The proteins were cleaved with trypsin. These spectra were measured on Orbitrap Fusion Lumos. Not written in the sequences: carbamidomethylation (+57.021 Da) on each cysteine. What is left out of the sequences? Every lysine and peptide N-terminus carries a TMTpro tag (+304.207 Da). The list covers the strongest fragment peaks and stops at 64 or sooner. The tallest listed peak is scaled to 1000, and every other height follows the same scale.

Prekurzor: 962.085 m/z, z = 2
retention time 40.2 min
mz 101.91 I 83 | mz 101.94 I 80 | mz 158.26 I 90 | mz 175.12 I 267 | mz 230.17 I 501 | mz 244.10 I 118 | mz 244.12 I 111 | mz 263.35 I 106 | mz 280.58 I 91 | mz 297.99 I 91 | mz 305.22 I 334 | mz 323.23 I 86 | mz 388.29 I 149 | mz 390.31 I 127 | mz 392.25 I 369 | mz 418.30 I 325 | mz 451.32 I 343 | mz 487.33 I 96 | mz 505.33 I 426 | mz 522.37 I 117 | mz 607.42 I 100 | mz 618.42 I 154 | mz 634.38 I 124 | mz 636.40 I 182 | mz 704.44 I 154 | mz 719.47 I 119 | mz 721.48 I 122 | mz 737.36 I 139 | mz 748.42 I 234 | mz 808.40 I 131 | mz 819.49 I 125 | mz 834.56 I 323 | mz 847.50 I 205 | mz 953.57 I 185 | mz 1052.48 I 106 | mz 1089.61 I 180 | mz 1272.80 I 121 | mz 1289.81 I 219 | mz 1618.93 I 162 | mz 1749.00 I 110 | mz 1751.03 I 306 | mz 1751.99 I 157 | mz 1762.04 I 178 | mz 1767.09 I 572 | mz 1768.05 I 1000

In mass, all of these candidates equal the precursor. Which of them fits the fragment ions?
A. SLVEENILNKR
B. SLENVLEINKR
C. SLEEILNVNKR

Option B. The matched b and y ions number 7 for A, 11 for B and 7 for C.

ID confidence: 99%
Fragment annotation:
y1: 175.12
y2: 607.42
y3: 721.48
y4: 834.56
y8: 1289.81
b1: 392.25
b2: 505.33
b3: 634.38
b4: 748.42
b5: 847.50
b7: 1089.61
y3-NH3: 704.44
y8-H2O++: 636.40
b2-H2O: 487.33
precursor-NH3++: 953.57
cleaved tag: 305.22